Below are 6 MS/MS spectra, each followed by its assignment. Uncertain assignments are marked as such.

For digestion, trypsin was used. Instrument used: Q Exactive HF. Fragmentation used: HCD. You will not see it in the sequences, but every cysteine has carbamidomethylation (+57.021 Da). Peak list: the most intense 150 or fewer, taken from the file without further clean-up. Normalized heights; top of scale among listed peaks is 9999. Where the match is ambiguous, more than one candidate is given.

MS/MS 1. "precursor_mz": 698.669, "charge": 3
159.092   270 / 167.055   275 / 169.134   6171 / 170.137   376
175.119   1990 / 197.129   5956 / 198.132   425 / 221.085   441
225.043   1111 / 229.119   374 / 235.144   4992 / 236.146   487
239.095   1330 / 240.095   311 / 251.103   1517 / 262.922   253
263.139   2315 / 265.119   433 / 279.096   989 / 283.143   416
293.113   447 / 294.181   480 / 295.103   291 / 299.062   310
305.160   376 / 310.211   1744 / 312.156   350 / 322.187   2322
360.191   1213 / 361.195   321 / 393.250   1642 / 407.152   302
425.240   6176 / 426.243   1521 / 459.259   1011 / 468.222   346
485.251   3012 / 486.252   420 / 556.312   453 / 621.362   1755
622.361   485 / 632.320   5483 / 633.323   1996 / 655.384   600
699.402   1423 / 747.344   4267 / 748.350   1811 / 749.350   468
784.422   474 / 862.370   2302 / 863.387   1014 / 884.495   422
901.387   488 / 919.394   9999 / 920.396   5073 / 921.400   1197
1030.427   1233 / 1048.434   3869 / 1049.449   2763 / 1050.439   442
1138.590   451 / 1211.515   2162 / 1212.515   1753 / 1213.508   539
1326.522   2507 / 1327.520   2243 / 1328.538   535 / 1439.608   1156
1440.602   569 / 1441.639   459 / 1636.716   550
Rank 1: VYPVPVIN(+0.98)YEGDDFYFR
Probability correct: 0.90
Theoretical neutral mass: 2092.9782 Da
Measured neutral mass: 2092.985 Da
Identified fragments: 169.13 internal-PV-CO; 170.14 internal-PV-CO 13C; 175.12 y1; 197.13 internal-PV; 198.13 internal-PV 13C; 229.12 internal-IN(+0.98); 235.14 a2; 236.15 a2 13C; 251.10 internal-N(+0.98)Y-CO; 263.14 b2; 265.12 internal-YE-CO; 279.10 internal-N(+0.98)Y; 293.11 internal-YE; 294.18 internal-PVP; 305.16 y2-NH3; 310.21 internal-PVI; 322.19 y2; 360.19 b3; 361.20 b3 13C; 393.25 internal-PVPV; 425.24 internal-PVIN(+0.98); 426.24 internal-PVIN(+0.98) 13C; 459.26 b4; 468.22 y3-NH3; 485.25 y3; 486.25 y3 13C; 556.31 b5; 621.36 internal-PVPVIN(+0.98); 622.36 internal-PVPVIN(+0.98) 13C; 632.32 y4; 633.32 y4 13C; 655.38 b6; 747.34 y5; 748.35 y5 13C; 749.35 y5 13C2; 862.37 y6; 901.39 y7-H2O; 919.39 y7; 920.40 y7 13C; 921.40 y7 13C2; 1030.43 y8-H2O; 1048.43 y8; 1326.52 y10; 1327.52 y10 13C; 1439.61 y11; 1440.60 y11 13C

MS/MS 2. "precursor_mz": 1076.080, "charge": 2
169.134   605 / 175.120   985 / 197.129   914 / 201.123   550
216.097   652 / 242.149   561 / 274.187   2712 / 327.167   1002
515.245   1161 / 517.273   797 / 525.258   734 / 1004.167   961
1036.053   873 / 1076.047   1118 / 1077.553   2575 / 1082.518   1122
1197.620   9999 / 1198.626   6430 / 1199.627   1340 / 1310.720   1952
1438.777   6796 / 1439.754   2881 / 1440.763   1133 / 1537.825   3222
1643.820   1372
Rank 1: none found
Measured neutral mass: 2150.145 Da

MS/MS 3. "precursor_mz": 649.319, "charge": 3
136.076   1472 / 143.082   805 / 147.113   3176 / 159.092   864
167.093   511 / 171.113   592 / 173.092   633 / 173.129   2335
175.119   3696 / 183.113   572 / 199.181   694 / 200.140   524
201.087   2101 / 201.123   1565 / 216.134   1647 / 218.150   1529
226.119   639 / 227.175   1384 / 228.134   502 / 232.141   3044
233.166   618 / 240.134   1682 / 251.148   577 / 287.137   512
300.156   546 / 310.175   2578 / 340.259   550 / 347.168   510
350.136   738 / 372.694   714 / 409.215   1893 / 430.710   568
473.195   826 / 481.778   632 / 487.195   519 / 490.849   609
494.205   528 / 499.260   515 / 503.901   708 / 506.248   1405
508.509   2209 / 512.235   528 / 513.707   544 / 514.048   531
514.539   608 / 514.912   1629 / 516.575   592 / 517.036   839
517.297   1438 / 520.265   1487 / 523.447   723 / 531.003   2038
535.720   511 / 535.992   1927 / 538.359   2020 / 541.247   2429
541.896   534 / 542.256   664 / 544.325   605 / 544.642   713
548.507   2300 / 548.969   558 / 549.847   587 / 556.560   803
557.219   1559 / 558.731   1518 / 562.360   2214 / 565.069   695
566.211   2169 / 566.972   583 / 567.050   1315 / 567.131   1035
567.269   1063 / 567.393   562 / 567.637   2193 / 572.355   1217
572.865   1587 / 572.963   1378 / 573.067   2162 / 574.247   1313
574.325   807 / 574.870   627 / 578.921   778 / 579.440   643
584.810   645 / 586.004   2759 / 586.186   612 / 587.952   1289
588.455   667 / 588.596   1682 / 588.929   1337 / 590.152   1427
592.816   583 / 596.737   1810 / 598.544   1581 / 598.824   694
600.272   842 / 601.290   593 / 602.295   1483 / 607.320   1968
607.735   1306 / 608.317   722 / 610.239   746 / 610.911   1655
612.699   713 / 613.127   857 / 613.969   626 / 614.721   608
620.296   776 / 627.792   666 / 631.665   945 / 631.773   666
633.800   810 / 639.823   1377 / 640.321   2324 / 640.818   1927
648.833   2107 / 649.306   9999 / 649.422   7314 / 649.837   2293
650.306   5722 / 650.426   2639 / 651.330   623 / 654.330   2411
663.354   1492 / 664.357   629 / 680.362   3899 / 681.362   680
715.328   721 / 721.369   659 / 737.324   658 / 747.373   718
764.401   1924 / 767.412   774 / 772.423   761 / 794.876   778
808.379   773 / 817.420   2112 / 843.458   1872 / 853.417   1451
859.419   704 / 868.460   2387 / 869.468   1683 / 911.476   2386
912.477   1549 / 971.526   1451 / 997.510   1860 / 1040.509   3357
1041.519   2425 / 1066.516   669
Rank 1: unidentified
Measured neutral mass: 1944.935 Da

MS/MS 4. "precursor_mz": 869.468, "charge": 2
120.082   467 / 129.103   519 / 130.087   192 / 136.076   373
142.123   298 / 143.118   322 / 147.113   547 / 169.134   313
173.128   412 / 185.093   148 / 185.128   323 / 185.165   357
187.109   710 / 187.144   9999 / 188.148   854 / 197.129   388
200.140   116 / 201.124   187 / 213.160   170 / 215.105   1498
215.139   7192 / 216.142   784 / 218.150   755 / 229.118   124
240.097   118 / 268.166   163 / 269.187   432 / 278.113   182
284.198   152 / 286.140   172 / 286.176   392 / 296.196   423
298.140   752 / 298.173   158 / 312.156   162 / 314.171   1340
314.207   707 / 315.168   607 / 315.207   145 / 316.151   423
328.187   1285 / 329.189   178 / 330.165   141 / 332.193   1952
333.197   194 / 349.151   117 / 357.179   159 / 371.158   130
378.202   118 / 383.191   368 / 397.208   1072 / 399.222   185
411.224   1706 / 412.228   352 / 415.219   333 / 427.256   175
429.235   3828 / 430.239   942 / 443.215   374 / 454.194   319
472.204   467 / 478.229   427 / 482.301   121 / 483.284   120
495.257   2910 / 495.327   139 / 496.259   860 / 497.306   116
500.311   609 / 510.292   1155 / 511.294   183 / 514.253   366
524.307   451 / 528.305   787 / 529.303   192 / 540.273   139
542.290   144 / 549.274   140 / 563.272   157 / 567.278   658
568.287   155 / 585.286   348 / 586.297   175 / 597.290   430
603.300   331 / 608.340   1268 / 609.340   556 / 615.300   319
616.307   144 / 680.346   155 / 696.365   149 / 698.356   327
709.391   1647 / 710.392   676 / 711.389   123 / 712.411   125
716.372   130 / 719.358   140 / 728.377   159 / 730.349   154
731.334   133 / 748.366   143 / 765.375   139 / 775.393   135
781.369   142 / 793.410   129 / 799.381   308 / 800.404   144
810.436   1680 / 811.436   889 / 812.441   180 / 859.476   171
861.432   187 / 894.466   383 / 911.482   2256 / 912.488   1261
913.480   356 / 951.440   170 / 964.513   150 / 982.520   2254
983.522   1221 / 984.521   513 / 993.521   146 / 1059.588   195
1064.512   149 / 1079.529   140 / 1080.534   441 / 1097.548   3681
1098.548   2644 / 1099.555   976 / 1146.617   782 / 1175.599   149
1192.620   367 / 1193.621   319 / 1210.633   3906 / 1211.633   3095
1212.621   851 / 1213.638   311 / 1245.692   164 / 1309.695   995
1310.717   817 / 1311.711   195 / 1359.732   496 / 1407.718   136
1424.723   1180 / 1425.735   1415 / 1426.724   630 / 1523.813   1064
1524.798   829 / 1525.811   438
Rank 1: no reliable match
Measured neutral mass: 1736.921 Da

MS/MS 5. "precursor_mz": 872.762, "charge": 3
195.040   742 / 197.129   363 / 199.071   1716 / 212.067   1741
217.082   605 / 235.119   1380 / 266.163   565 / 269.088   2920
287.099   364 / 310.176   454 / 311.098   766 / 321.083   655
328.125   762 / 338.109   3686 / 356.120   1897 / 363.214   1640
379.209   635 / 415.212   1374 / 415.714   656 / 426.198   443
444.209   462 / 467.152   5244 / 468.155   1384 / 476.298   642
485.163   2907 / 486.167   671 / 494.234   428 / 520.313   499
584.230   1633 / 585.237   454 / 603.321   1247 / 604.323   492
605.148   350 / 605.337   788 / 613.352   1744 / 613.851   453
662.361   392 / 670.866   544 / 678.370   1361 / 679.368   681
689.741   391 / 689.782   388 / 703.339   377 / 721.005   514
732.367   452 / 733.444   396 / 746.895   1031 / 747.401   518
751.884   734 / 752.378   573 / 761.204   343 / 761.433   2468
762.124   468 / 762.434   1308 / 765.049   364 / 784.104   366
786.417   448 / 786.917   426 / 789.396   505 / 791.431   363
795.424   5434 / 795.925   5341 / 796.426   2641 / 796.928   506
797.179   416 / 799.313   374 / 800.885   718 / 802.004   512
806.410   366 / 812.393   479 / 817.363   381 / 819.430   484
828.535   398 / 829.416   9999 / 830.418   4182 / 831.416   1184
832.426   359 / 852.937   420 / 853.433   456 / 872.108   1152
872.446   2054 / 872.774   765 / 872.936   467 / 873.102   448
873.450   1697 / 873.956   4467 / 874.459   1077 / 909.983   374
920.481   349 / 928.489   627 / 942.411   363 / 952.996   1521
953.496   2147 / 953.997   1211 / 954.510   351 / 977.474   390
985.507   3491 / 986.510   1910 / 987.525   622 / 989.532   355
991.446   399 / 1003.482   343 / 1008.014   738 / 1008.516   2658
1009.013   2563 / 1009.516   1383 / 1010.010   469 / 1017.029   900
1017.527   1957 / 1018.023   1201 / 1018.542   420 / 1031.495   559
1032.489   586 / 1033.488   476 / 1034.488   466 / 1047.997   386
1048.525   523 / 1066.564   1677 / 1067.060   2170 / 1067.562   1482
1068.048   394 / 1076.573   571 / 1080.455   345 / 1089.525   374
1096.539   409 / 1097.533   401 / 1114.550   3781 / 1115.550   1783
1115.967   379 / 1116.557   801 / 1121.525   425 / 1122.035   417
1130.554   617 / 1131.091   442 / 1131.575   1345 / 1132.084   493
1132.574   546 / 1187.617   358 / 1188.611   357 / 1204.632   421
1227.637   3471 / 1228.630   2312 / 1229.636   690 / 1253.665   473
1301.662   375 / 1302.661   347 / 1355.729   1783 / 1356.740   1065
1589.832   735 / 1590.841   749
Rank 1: N(-17.03)NGSEVQSLDPHKIEGVPENNVTR
Probability correct: 0.35
Other possibilities: NN(-17.03)GSEVQSLDPHKIEGVPENNVTR (0.35)
The peaks do not settle the modification site.
Measured neutral mass: 2615.264 Da
Identified fragments (top candidate): 195.04 b2-NH3; 197.13 internal-VP; 199.07 internal-SE-H2O; 212.07 b2; 217.08 internal-SE; 235.12 internal-PH; 266.16 internal-HK; 269.09 b3; 328.13 a4; 338.11 b4-H2O; 356.12 b4; 363.21 internal-PHK; 415.21 y7++; 415.71 y7++ 13C; 444.21 internal-SEVQ; 467.15 b5-H2O; 468.16 b5-H2O 13C; 476.30 internal-PHKI; 485.16 b5; 486.17 b5 13C; 584.23 b6; 585.24 b6 13C; 603.32 y5; 604.32 y5 13C; 605.34 internal-PHKIE; 662.36 internal-PHKIEG; 678.37 y12++; 732.37 y6; 746.90 y13++; 747.40 y13++ 13C; 786.42 y14-H2O++; 786.92 y14-H2O++ 13C; 795.42 y14++; 795.93 y14++ 13C; 796.43 y14++ 13C2; 796.93 y14++ 13C3; 812.39 y7-NH3; 829.42 y7; 830.42 y7 13C; 831.42 y7 13C2; 832.43 y7 13C3; 852.94 y15++; 853.43 y15++ 13C; 928.49 y8; 953.00 y17++; 953.50 y17++ 13C; 954.00 y17++ 13C2; 985.51 y9; 986.51 y9 13C; 1008.01 y18-H2O++; 1008.52 y18-NH3++; 1009.01 y18-NH3++ 13C; 1009.52 y18-NH3++ 13C2; 1010.01 y18-NH3++ 13C3; 1017.03 y18++; 1017.53 y18++ 13C; 1018.02 y18++ 13C2; 1066.56 y19++; 1067.06 y19++ 13C; 1067.56 y19++ 13C2; 1096.54 y10-H2O; 1097.53 y10-H2O 13C; 1114.55 y10; 1115.55 y10 13C; 1116.56 y10 13C2; 1121.53 b21++; 1122.04 b21++ 13C; 1131.09 y20++; 1227.64 y11; 1228.63 y11 13C; 1229.64 y11 13C2; 1355.73 y12; 1356.74 y12 13C; 1589.83 y14; 1590.84 y14 13C

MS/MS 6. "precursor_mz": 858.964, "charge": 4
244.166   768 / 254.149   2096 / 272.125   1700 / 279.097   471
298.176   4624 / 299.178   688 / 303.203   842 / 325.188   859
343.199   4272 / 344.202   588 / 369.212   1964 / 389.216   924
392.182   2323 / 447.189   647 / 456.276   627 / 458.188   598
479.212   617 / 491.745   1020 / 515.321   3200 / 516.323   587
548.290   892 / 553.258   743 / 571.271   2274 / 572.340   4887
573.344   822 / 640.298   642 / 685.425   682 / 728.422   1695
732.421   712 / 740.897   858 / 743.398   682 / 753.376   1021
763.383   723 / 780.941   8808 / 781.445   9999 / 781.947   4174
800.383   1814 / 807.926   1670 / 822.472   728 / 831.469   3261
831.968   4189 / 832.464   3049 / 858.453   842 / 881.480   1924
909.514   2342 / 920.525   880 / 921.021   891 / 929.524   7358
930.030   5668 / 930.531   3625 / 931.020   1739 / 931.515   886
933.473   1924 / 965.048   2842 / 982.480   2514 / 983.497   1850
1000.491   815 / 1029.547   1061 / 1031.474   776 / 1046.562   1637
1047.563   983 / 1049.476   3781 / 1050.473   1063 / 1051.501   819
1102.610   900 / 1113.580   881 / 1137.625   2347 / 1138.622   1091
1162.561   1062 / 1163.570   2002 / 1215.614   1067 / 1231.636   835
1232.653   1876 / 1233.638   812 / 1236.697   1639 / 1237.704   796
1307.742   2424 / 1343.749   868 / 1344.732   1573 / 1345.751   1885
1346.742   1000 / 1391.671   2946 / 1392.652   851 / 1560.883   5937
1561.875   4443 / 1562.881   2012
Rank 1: unassigned
Measured neutral mass: 3431.827 Da